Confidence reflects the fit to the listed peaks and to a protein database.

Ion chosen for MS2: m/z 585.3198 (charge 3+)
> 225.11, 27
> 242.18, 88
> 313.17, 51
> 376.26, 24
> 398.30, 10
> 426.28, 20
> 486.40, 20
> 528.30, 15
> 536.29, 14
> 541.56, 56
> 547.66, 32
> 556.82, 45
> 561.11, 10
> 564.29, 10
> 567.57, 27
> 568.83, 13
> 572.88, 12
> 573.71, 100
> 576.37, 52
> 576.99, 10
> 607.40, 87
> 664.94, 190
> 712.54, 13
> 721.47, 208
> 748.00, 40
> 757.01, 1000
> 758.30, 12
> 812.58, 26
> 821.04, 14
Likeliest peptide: LQALDTGWNELHK[+229.1629] - 99%
PTMs: a TMT 6/10/11-plex tag on K13
Calculated monoisotopic mass: 1752.9362 Da
Precursor error: +0.8 ppm
Matched intensity: 80%
Protein match: Spectrin beta chain, non-erythrocytic 1 (SPTBN1, Q01082)
Protein positions: 1144-1156
Organism: Homo sapiens
Fragment ions: 225.11 b2-NH3, 242.18 b2, 313.17 b3, 376.26 y1, 426.28 b4, 556.82 y7 2+, 607.40 y8 2+, 664.94 y9 2+, 721.47 y10 2+, 748.00 y11-H2O 2+, 757.01 y11 2+

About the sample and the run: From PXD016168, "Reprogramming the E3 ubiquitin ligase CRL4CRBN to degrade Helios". The specimen is from Homo sapiens. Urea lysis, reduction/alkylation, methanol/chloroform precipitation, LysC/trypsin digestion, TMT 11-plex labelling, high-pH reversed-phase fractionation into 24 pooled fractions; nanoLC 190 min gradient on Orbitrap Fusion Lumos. Conditions of this sample: run type: fraction series; strain: Jurkat; material: cells; health: T-cell acute lymphoblastic leukemia cell line; time: 4 hours; tmt channels: vehicle (DMSO) x3, ALV1 1 µM, ALV2 1 µM; fraction: 11. Peptides were produced with trypsin as the protease. Recorded with CID fragmentation (instrument: Orbitrap Fusion Lumos). Fragment masses are of low resolution, good to about 0.5 m/z.